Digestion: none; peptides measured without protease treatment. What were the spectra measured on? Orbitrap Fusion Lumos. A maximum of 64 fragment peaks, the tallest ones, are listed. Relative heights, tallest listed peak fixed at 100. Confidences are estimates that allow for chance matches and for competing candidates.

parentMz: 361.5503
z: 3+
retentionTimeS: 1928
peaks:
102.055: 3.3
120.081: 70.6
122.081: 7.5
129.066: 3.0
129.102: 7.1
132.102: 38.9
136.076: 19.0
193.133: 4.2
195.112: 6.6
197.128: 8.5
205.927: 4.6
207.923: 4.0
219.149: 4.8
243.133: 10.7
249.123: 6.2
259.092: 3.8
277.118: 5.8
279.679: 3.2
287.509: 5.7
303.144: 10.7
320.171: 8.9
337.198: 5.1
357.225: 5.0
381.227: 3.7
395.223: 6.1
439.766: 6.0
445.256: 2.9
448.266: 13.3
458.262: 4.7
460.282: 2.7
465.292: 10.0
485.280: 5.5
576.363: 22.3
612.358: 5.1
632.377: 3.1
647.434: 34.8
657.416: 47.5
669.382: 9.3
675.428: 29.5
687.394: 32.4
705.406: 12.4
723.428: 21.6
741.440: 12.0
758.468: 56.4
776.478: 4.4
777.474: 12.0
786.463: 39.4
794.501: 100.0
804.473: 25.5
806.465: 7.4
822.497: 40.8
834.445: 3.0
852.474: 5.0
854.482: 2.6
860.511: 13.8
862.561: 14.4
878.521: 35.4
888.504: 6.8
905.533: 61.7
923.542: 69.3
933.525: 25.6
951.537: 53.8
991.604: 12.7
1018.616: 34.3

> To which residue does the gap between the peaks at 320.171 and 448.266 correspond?
Peak-to-peak difference 128.095; matches lysine (K), residue mass 128.095.

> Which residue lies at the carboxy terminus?
The residue is leucine or isoleucine (L/I).

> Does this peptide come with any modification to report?
Modifications to report: none.

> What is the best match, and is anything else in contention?
1. YRKKVFEL, probability 0.99

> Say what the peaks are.
132.10 y1 | 320.17 b2 | 448.27 b3 | 576.36 b4 | 675.43 b5 | 822.50 b6 | 951.54 b7 | 243.13 y2-18 | 303.14 b2-17 | 279.68 b4-18^2 | 657.42 b5-18 | 933.53 b7-18 | 647.43 a5 | 794.50 a6 | 923.54 a7 | 102.06 E immonium | 120.08 F immonium | 136.08 Y immonium

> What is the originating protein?
SURP and G-patch domain-containing protein 2 (SUGP2, Q8IX01), residues 830 to 837.

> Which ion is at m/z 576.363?
The peak at m/z 576.363 is b4: the first 4 residues (YRKK), charge 1+.